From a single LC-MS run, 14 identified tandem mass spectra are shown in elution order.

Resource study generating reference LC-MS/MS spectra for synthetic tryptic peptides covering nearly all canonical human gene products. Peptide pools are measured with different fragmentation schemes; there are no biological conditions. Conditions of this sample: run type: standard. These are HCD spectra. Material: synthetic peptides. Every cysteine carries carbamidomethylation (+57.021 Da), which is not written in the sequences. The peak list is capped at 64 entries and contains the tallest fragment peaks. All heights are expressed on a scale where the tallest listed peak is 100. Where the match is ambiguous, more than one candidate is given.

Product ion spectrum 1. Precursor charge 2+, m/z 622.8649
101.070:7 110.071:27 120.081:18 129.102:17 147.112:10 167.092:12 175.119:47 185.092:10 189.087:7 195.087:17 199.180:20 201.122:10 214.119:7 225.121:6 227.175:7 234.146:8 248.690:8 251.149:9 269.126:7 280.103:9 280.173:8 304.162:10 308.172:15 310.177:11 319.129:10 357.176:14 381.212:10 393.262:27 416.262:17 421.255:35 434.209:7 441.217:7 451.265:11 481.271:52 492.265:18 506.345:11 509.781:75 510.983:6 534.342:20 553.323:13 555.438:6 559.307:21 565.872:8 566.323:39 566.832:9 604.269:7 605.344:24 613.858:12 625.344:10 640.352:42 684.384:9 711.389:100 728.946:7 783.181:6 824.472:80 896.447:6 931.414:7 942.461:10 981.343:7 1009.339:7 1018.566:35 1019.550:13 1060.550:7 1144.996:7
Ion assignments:
| m/z | ion |
|---|---|
| 110.071 | H immonium |
| 167.092 | internal GH-CO |
| 175.119 | y1+ |
| 195.087 | internal GH |
| 199.180 | a2+ |
| 227.175 | b2+ |
| 251.149 | internal HL |
| 308.172 | internal LGH |
| 393.262 | a4+ |
| 416.262 | y4+ |
| 421.255 | b4+ |
| 481.271 | y9++ |
| 506.345 | a5+ |
| 509.781 | y10++ |
| 534.342 | b5+ |
| 553.323 | y5+ |
| 566.323 | y11++ |
| 613.858 | precursor-H2O++ |
| 640.352 | y6+ |
| 711.389 | y7+ |
| 824.472 | y8+ |
| 1018.566 | y10+ |
Interpretation: LLGHLASHGALR
Estimated probability: 99%
Theoretical neutral mass: 1243.7149 Da; Order taken from the database: G9-L11

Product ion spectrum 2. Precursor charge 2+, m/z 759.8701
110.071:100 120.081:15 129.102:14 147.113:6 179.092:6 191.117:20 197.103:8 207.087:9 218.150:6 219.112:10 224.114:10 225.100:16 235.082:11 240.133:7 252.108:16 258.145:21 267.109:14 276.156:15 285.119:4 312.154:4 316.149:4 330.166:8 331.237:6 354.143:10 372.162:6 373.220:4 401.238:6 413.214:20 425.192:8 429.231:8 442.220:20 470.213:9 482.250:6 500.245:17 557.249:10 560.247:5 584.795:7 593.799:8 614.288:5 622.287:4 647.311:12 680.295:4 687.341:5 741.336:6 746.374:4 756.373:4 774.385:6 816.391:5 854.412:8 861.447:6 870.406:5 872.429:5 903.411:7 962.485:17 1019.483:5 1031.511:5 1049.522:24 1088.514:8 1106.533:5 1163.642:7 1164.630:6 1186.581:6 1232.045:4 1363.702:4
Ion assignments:
| m/z | ion |
|---|---|
| 110.071 | H immonium |
| 120.081 | F immonium |
| 129.102 | y1-H2O+ |
| 147.113 | y1+ |
| 191.117 | a2+ |
| 197.103 | internal HS-CO |
| 207.087 | internal HS-H2O |
| 219.112 | b2+ |
| 224.114 | internal NH-CO |
| 225.100 | internal HS |
| 252.108 | internal NH |
| 258.145 | y2-H2O+ |
| 267.109 | internal HE |
| 276.156 | y2+ |
| 372.162 | internal FSH |
| 413.214 | y3+ |
| 442.220 | a4+ |
| 470.213 | b4+ |
| 500.245 | y4+ |
| 557.249 | b5+ |
| 584.795 | y10-H2O++ |
| 593.799 | y10++ |
| 622.287 | b11++ |
| 647.311 | y5+ |
| 741.336 | b7-H2O+ |
| 854.412 | b8-H2O+ |
| 861.447 | y7+ |
| 872.429 | b8+ |
| 962.485 | y8+ |
| 1019.483 | b9+ |
| 1031.511 | y9-H2O+ |
| 1049.522 | y9+ |
| 1088.514 | b10-H2O+ |
| 1106.533 | b10+ |
| 1186.581 | y10+ |
Interpretation: AFNHSTTLFSHEK
Estimated probability: 99%
Theoretical neutral mass: 1517.7263 Da; Order taken from the database: A1-F2, T7-L8

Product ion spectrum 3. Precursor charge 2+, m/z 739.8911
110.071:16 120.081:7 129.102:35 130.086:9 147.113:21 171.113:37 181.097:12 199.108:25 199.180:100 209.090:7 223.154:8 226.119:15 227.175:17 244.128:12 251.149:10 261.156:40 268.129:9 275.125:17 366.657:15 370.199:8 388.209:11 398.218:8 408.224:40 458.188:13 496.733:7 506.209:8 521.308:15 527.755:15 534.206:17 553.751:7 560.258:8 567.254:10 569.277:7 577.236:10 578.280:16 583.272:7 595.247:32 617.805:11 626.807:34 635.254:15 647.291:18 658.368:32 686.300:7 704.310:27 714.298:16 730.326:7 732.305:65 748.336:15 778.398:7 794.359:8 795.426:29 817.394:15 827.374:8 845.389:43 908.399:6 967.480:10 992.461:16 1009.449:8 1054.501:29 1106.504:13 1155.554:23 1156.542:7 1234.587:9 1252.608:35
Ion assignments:
| m/z | ion |
|---|---|
| 110.071 | H immonium |
| 120.081 | F immonium |
| 129.102 | y1-H2O+ |
| 130.086 | y1-NH3+ |
| 147.113 | y1+ |
| 171.113 | internal PT-CO |
| 181.097 | internal PT-H2O |
| 199.108 | internal PT |
| 199.180 | a2+ |
| 223.154 | internal HI-CO |
| 227.175 | b2+ |
| 244.128 | y2-NH3+ |
| 251.149 | internal HI |
| 261.156 | y2+ |
| 275.125 | internal HH |
| 388.209 | internal HHI |
| 398.218 | y6++ |
| 408.224 | y3+ |
| 458.188 | internal PTSGD |
| 521.308 | y4+ |
| 527.755 | y9++ |
| 569.277 | y10-H2O++ |
| 578.280 | y10++ |
| 595.247 | internal PTSGDH |
| 617.805 | y11-H2O++ |
| 626.807 | y11++ |
| 658.368 | y5+ |
| 778.398 | y6-NH3+ |
| 795.426 | y6+ |
| 967.480 | y8+ |
| 1054.501 | y9+ |
| 1155.554 | y10+ |
| 1234.587 | y11-H2O+ |
| 1252.608 | y11+ |
Interpretation: IIPTSGDHHIFNK
Estimated probability: 99%
Theoretical neutral mass: 1477.7678 Da; Order taken from the database: G6-D7

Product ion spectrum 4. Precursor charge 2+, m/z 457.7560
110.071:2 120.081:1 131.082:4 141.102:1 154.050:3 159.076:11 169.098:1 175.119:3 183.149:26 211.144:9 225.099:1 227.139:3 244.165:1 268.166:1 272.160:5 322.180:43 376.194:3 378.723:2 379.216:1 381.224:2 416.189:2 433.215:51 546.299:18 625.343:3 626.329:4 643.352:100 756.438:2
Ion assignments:
| m/z | ion |
|---|---|
| 131.082 | a2+ |
| 159.076 | b2+ |
| 175.119 | y1+ |
| 183.149 | internal IP-CO |
| 211.144 | internal IP |
| 244.165 | a3+ |
| 268.166 | internal PIG |
| 272.160 | b3+ |
| 322.180 | y7++ |
| 376.194 | y4+ |
| 378.723 | y8++ |
| 416.189 | y5-NH3+ |
| 433.215 | y5+ |
| 546.299 | y6+ |
| 625.343 | y7-H2O+ |
| 626.329 | y7-NH3+ |
| 643.352 | y7+ |
| 756.438 | y8+ |
Interpretation: SAIPIGGGSR
Estimated probability: 99%
Theoretical neutral mass: 913.4981 Da; Order taken from the database: S1-A2, G7-S9

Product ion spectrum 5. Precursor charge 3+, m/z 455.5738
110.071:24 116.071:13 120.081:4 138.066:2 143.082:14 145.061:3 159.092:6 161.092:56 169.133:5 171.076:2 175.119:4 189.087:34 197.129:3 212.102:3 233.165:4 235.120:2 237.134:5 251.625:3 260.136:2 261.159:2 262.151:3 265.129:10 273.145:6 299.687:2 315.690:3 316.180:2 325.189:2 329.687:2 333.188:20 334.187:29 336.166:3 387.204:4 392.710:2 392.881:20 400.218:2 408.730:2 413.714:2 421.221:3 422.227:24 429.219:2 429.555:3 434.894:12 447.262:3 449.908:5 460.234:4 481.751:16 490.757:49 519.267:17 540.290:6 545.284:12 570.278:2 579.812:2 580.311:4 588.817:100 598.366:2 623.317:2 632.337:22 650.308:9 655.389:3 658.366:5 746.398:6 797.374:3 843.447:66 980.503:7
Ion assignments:
| m/z | ion |
|---|---|
| 110.071 | H immonium |
| 159.092 | W immonium |
| 161.092 | a2+ |
| 169.133 | internal PV-CO |
| 171.076 | b2-H2O+ |
| 175.119 | y1+ |
| 189.087 | b2+ |
| 197.129 | internal PV |
| 212.102 | internal PN |
| 235.120 | internal HP |
| 237.134 | internal VH |
| 251.625 | y4-NH3++ |
| 260.136 | y4++ |
| 262.151 | y2+ |
| 325.189 | internal PNL |
| 333.188 | y3+ |
| 334.187 | internal PVH |
| 392.881 | y10+++ |
| 413.714 | y7-NH3++ |
| 421.221 | internal SPVH |
| 422.227 | y7++ |
| 481.751 | y8-H2O++ |
| 490.757 | y8++ |
| 519.267 | y4+ |
| 540.290 | y9++ |
| 545.284 | internal PVHPN |
| 579.812 | y10-H2O++ |
| 588.817 | y10++ |
| 632.337 | y11++ |
| 658.366 | internal PVHPNL |
| 746.398 | y6+ |
| 843.447 | y7+ |
| 980.503 | y8+ |
Interpretation: TSPVHPNLWASR
Estimated probability: 99%
Theoretical neutral mass: 1363.6997 Da; Order taken from the database: N7-L8

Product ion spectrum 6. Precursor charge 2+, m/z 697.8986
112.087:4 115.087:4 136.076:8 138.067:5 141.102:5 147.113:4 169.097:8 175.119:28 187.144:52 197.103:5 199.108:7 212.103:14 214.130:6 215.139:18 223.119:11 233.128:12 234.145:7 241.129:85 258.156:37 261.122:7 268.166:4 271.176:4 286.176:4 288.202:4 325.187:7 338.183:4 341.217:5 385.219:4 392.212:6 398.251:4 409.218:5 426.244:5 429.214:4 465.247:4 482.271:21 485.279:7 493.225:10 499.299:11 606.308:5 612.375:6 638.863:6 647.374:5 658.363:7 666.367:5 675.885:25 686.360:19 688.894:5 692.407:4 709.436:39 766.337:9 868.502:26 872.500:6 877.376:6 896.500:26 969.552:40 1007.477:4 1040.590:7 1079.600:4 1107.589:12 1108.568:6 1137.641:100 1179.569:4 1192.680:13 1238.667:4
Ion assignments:
| m/z | ion |
|---|---|
| 112.087 | R-NH3 immonium |
| 136.076 | Y immonium |
| 141.102 | internal PA-CO |
| 169.097 | internal PA |
| 175.119 | y1+ |
| 212.103 | internal PN |
| 233.128 | internal PY-CO |
| 241.129 | b2-NH3+ |
| 258.156 | b2+ |
| 261.122 | internal PY |
| 271.176 | y2-NH3+ |
| 288.202 | y2+ |
| 325.187 | internal LPN |
| 338.183 | b3-NH3+ |
| 385.219 | y3-NH3+ |
| 392.212 | b7++ |
| 398.251 | a4+ |
| 409.218 | b4-NH3+ |
| 426.244 | b4+ |
| 429.214 | internal PAPY |
| 482.271 | y4-NH3+ |
| 485.279 | y8++ |
| 499.299 | y4+ |
| 638.863 | y11-NH3++ |
| 647.374 | y11++ |
| 658.363 | a6+ |
| 686.360 | b6+ |
| 688.894 | precursor-H2O++ |
| 692.407 | y6-NH3+ |
| 709.436 | y6+ |
| 868.502 | a8+ |
| 872.500 | y7+ |
| 896.500 | b8+ |
| 969.552 | y8+ |
| 1040.590 | y9+ |
| 1079.600 | a10+ |
| 1107.589 | b10+ |
| 1137.641 | y10+ |
Interpretation: TRPAPYPLPNIR
Estimated probability: 99%
Theoretical neutral mass: 1393.7830 Da; Order taken from the database: P9-N10
Likely also present: TIATLQCLGSDSK/2 at m/z 697.35, with y1+ 147.113, b2+ 215.139, y2+ 234.145, b3+ 286.176, y5+ 493.225, y6+ 606.308, y7+ 766.337, y9+ 1007.477, y11+ 1179.569

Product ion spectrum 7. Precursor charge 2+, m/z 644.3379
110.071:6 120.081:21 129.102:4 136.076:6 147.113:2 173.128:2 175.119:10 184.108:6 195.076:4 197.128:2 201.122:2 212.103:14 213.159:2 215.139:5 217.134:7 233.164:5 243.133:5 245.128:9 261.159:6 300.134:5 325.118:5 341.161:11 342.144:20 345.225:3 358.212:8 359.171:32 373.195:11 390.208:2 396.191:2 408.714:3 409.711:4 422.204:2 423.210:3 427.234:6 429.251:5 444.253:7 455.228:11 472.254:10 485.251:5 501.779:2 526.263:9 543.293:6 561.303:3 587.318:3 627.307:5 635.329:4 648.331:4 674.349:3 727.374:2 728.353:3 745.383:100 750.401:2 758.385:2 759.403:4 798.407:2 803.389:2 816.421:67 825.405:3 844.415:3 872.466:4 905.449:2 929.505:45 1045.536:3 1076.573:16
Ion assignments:
| m/z | ion |
|---|---|
| 120.081 | F immonium |
| 175.119 | y1+ |
| 184.108 | a2+ |
| 195.076 | b2-NH3+ |
| 212.103 | b2+ |
| 217.134 | internal PF-CO |
| 233.164 | internal FL-CO |
| 245.128 | internal PF |
| 261.159 | internal FL |
| 341.161 | b3-H2O+ |
| 342.144 | b3-NH3+ |
| 345.225 | y3+ |
| 358.212 | internal PFL |
| 359.171 | b3+ |
| 373.195 | y7++ |
| 408.714 | y8++ |
| 429.251 | internal PFLA |
| 455.228 | b4-NH3+ |
| 472.254 | b4+ |
| 526.263 | b5-NH3+ |
| 543.293 | b5+ |
| 561.303 | y5+ |
| 587.318 | y11++ |
| 635.329 | precursor-H2O++ |
| 648.331 | y6+ |
| 727.374 | b7+ |
| 728.353 | y7-NH3+ |
| 745.383 | y7+ |
| 798.407 | y8-H2O+ |
| 816.421 | y8+ |
| 929.505 | y9+ |
| 1076.573 | y10+ |
Interpretation: NPFLAPSSEAVR
Estimated probability: 99%
Theoretical neutral mass: 1286.6619 Da; Order taken from the database: S8-E9, A10-V11

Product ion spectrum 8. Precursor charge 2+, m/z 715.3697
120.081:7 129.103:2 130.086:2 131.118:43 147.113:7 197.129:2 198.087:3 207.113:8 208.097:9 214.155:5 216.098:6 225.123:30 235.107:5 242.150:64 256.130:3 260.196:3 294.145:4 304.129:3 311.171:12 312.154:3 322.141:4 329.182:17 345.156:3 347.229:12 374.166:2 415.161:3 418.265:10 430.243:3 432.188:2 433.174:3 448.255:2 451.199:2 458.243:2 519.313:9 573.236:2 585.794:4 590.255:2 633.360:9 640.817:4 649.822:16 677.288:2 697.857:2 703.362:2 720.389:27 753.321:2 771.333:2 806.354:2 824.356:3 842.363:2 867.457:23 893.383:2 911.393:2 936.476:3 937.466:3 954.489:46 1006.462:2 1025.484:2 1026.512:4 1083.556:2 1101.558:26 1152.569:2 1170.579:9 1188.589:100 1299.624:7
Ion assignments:
| m/z | ion |
|---|---|
| 120.081 | F immonium |
| 129.103 | y1-H2O+ |
| 130.086 | y1-NH3+ |
| 147.113 | y1+ |
| 198.087 | internal QS-H2O |
| 207.113 | internal SF-CO |
| 214.155 | a2+ |
| 216.098 | internal QS |
| 225.123 | b2-NH3+ |
| 235.107 | internal SF |
| 242.150 | b2+ |
| 260.196 | y2+ |
| 304.129 | internal SFS-H2O |
| 311.171 | b3-H2O+ |
| 312.154 | b3-NH3+ |
| 322.141 | internal SFS |
| 329.182 | b3+ |
| 347.229 | y3+ |
| 374.166 | internal SNTA |
| 418.265 | y4+ |
| 458.243 | b4-H2O+ |
| 519.313 | y5+ |
| 585.794 | y11-H2O++ |
| 633.360 | y6+ |
| 649.822 | y12-H2O++ |
| 703.362 | y7-NH3+ |
| 720.389 | y7+ |
| 867.457 | y8+ |
| 936.476 | y9-H2O+ |
| 937.466 | y9-NH3+ |
| 954.489 | y9+ |
| 1083.556 | y10-H2O+ |
| 1101.558 | y10+ |
| 1170.579 | y11-H2O+ |
| 1188.589 | y11+ |
| 1299.624 | y12-NH3+ |
Interpretation: LQSFSFSNTASLK
Estimated probability: 99%
Theoretical neutral mass: 1428.7249 Da; Order taken from the database: L1-Q2

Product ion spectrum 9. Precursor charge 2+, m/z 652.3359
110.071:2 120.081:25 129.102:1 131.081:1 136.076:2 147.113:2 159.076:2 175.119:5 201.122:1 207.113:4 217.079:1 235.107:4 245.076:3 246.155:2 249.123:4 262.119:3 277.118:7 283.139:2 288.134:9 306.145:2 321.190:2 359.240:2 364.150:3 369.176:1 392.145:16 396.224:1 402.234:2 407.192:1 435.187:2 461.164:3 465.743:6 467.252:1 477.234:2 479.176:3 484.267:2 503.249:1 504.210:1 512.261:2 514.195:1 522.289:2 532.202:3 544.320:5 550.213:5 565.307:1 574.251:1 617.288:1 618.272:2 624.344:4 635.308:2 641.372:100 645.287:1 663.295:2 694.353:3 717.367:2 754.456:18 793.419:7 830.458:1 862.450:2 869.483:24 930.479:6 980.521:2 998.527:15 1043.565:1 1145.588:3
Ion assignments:
| m/z | ion |
|---|---|
| 120.081 | F immonium |
| 131.081 | a2+ |
| 159.076 | b2+ |
| 175.119 | y1+ |
| 207.113 | internal SF-CO |
| 235.107 | internal SF |
| 245.076 | internal ED |
| 246.155 | y2+ |
| 249.123 | internal FE-CO |
| 277.118 | internal FE |
| 283.139 | internal PGQ |
| 288.134 | b3-H2O+ |
| 306.145 | b3+ |
| 321.190 | y6++ |
| 359.240 | y3+ |
| 364.150 | internal SFE |
| 392.145 | internal FED |
| 396.224 | internal LPGQ |
| 407.192 | a4+ |
| 435.187 | b4+ |
| 479.176 | internal SFED |
| 532.202 | b5-H2O+ |
| 544.320 | y5+ |
| 550.213 | b5+ |
| 624.344 | y6-NH3+ |
| 641.372 | y6+ |
| 645.287 | b6-H2O+ |
| 663.295 | b6+ |
| 754.456 | y7+ |
| 869.483 | y8+ |
| 980.521 | y9-H2O+ |
| 998.527 | y9+ |
| 1145.588 | y10+ |
Interpretation: ASFEDLPGQLAR
Estimated probability: 99%
Theoretical neutral mass: 1302.6568 Da; Order taken from the database: A1-S2, G8-Q9

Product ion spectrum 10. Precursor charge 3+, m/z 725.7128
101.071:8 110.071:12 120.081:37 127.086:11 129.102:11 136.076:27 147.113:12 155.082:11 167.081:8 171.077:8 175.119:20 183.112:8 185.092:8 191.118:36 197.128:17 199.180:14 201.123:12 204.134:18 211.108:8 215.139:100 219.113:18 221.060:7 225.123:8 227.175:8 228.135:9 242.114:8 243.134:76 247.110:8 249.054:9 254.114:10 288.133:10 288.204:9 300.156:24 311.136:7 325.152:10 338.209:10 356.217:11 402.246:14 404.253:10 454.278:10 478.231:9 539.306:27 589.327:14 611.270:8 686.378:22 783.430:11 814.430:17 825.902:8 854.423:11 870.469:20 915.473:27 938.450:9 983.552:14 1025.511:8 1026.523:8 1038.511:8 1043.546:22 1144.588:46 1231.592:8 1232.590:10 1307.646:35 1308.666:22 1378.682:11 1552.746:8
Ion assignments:
| m/z | ion |
|---|---|
| 101.071 | Q immonium |
| 110.071 | H immonium |
| 120.081 | F immonium |
| 127.086 | internal GP-CO |
| 136.076 | Y immonium |
| 155.082 | internal GP |
| 167.081 | internal PS-H2O |
| 175.119 | y1+ |
| 185.092 | internal PS |
| 199.180 | internal II-CO |
| 215.139 | a2+ |
| 225.123 | b2-H2O+ |
| 227.175 | internal II |
| 228.135 | internal NL |
| 242.114 | internal GPS |
| 243.134 | b2+ |
| 288.204 | y2+ |
| 338.209 | b3-H2O+ |
| 356.217 | b3+ |
| 402.246 | y3+ |
| 539.306 | y4+ |
| 686.378 | y5+ |
| 814.430 | y6+ |
| 915.473 | y7+ |
| 1026.523 | y8-NH3+ |
| 1043.546 | y8+ |
| 1144.588 | y9+ |
| 1307.646 | y10+ |
| 1378.682 | y11+ |
| 1552.746 | y13+ |
Interpretation: EIILGPSSAYTQTQFHNLR
Estimated probability: 99%
Theoretical neutral mass: 2174.1120 Da; Order taken from the database: E1-I2, L4-P6

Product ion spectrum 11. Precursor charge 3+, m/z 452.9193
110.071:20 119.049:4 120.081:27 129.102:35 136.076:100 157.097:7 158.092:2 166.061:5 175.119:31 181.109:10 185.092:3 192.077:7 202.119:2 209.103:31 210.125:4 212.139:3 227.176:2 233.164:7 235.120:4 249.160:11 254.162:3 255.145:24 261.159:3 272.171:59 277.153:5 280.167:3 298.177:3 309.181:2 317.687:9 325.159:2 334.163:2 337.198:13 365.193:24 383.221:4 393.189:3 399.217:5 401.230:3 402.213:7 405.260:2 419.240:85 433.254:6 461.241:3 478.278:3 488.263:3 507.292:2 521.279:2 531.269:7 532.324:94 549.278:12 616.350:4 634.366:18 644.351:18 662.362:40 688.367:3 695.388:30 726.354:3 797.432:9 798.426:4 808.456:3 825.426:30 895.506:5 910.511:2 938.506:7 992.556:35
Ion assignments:
| m/z | ion |
|---|---|
| 110.071 | H immonium |
| 120.081 | F immonium |
| 129.102 | a2+ |
| 136.076 | Y immonium |
| 157.097 | b2+ |
| 158.092 | y1-NH3+ |
| 175.119 | y1+ |
| 181.109 | internal AH-CO |
| 185.092 | internal PS |
| 209.103 | internal AH |
| 210.125 | y3++ |
| 233.164 | internal LF-CO |
| 235.120 | internal HP |
| 249.160 | internal LY-CO |
| 254.162 | y2-H2O+ |
| 255.145 | y2-NH3+ |
| 261.159 | internal LF |
| 272.171 | y2+ |
| 277.153 | internal LY |
| 280.167 | internal PSL-H2O |
| 298.177 | internal PSL |
| 337.198 | a4+ |
| 365.193 | b4+ |
| 393.189 | internal AHPS |
| 401.230 | y3-H2O+ |
| 402.213 | y3-NH3+ |
| 419.240 | y3+ |
| 461.241 | internal PSLY |
| 488.263 | y8-NH3++ |
| 521.279 | a6+ |
| 531.269 | b6-H2O+ |
| 532.324 | y4+ |
| 549.278 | b6+ |
| 634.366 | a7+ |
| 644.351 | b7-H2O+ |
| 662.362 | b7+ |
| 695.388 | y5+ |
| 797.432 | a8+ |
| 825.426 | b8+ |
| 895.506 | y7+ |
| 910.511 | a9+ |
| 938.506 | b9+ |
| 992.556 | y8+ |
Interpretation: GVAHPSLYLFPR
Estimated probability: 99%
Theoretical neutral mass: 1355.7350 Da; Order taken from the database: G1-V2, A3-H4

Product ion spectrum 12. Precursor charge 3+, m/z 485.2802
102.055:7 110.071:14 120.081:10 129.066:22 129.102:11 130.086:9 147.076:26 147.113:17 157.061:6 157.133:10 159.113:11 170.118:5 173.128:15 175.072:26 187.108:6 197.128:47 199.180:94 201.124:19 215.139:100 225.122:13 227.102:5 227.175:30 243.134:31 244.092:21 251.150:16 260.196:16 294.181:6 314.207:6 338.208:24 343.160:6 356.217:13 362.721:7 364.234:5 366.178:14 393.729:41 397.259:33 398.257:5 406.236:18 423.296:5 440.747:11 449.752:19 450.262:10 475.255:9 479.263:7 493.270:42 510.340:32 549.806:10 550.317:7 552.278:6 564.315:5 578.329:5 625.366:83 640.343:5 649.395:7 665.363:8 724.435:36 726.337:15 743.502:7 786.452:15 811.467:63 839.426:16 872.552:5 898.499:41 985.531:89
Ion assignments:
| m/z | ion |
|---|---|
| 102.055 | a1+ |
| 110.071 | H immonium |
| 129.102 | y1-H2O+ |
| 130.086 | y1-NH3+ |
| 147.076 | internal SS-CO |
| 147.113 | y1+ |
| 157.061 | internal SS-H2O |
| 159.113 | internal SV-CO |
| 173.128 | internal IS-CO |
| 175.072 | internal SS |
| 187.108 | internal SV |
| 199.180 | internal IL-CO |
| 201.124 | internal IS |
| 215.139 | a2+ |
| 225.122 | b2-H2O+ |
| 227.175 | internal IL |
| 243.134 | b2+ |
| 251.150 | internal IH |
| 260.196 | y2+ |
| 314.207 | internal LIS |
| 338.208 | b3-H2O+ |
| 356.217 | b3+ |
| 362.721 | y6++ |
| 364.234 | internal IHL |
| 366.178 | internal DIH |
| 397.259 | y3+ |
| 406.236 | y7++ |
| 440.747 | y8-H2O++ |
| 449.752 | y8++ |
| 479.263 | internal DIHL |
| 493.270 | y9++ |
| 510.340 | y4+ |
| 549.806 | y10++ |
| 625.366 | y5+ |
| 724.435 | y6+ |
| 811.467 | y7+ |
| 898.499 | y8+ |
| 985.531 | y9+ |
Interpretation: EILISSSVDIHLK
Estimated probability: 99%
Theoretical neutral mass: 1452.8188 Da; Order taken from the database: E1-I2

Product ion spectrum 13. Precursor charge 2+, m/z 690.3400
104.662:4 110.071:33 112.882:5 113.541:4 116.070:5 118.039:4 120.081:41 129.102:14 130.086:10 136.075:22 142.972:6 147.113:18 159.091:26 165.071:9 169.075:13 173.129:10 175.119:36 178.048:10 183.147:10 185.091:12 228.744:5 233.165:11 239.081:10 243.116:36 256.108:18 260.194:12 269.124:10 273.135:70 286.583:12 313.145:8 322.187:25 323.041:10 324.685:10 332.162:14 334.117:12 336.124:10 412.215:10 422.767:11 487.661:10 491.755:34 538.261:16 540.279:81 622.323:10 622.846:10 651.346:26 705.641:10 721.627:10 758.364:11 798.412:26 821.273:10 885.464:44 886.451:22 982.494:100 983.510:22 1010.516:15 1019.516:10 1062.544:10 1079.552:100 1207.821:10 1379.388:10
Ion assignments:
| m/z | ion |
|---|---|
| 120.081 | F immonium |
| 159.091 | W immonium |
| 175.119 | y1+ |
| 185.091 | internal PS |
| 273.135 | a2+ |
| 322.187 | y2+ |
| 332.162 | internal PSF |
| 491.755 | y8++ |
| 538.261 | y4+ |
| 540.279 | y9++ |
| 651.346 | y5+ |
| 798.412 | y6+ |
| 982.494 | y8+ |
| 1079.552 | y9+ |
Interpretation: NWPPSFLSEFR
Estimated probability: 99%
Theoretical neutral mass: 1378.6670 Da; Order taken from the database: N1-W2, P4-S5, S8-E9

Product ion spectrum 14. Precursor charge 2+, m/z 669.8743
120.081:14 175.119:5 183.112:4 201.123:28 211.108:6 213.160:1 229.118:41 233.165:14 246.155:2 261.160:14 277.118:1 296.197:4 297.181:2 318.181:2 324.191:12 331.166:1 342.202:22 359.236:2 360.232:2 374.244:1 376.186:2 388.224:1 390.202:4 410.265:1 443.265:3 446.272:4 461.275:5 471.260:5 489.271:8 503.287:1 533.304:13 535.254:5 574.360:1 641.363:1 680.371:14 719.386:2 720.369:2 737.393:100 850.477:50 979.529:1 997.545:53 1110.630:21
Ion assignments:
| m/z | ion |
|---|---|
| 120.081 | F immonium |
| 175.119 | y1+ |
| 201.123 | a2+ |
| 211.108 | b2-H2O+ |
| 213.160 | internal VI |
| 229.118 | b2+ |
| 233.165 | internal IF-CO |
| 246.155 | y2+ |
| 261.160 | internal IF |
| 318.181 | internal FLG |
| 324.191 | b3-H2O+ |
| 342.202 | b3+ |
| 359.236 | y3+ |
| 374.244 | internal IFL |
| 446.272 | y4+ |
| 461.275 | a4+ |
| 471.260 | b4-H2O+ |
| 489.271 | b4+ |
| 533.304 | y5+ |
| 641.363 | b6-H2O+ |
| 680.371 | y6+ |
| 719.386 | y7-H2O+ |
| 720.369 | y7-NH3+ |
| 737.393 | y7+ |
| 850.477 | y8+ |
| 979.529 | y9-H2O+ |
| 997.545 | y9+ |
| 1110.630 | y10+ |
Interpretation: EVIFLGFSSLAR
Estimated probability: 99%
Theoretical neutral mass: 1337.7343 Da; Order taken from the database: E1-V2